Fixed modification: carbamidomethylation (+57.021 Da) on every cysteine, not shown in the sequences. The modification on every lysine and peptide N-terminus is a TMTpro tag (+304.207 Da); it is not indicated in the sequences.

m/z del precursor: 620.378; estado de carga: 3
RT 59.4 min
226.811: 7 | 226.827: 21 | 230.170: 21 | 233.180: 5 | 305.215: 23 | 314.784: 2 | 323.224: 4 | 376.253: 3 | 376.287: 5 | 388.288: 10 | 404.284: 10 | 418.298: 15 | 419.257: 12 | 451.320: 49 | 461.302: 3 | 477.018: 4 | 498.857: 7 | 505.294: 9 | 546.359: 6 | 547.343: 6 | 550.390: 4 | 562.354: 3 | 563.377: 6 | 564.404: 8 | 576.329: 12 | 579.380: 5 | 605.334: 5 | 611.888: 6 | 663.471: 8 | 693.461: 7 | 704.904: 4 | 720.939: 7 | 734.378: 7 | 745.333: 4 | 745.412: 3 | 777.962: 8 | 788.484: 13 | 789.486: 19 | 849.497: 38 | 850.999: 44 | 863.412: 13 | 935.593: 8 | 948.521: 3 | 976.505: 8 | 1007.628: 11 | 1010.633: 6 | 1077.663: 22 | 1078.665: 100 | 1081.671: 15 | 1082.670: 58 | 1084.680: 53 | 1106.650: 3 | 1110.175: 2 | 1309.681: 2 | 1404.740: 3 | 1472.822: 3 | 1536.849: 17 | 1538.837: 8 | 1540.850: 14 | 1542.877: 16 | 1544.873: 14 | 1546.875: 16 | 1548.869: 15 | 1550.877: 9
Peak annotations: 305.22: whole tag, 419.26: b1, 451.32: y1, 498.86: y3++, 563.38: y4++, 605.33: b2, 704.90: b6++, 720.94: y6++, 734.38: b3, 976.51: b5
Proposed peptide: NWEEIKK (high, 90%)
PTMs: only the fixed ones
Elemental formula: C67[13C]21H142N14[15N]6O22
Backbone bonds with an ion: 6 of 6
Organism: Bdellovibrio bacteriovorus
Neutral mass: 1858.112 Da
Order not fixed by the main ion series: none

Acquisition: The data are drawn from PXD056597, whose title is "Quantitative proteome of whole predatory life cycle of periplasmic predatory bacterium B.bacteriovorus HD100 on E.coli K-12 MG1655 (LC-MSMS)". Organism of origin: Bdellovibrio bacteriovorus HD100. Sample details: strain: HD100 and K-12 MG1655; material: cell pellet; genotype: wild type; medium: Ca/HEPES buffer. Digestion of the proteins employed trypsin. Measured on Orbitrap Fusion Lumos.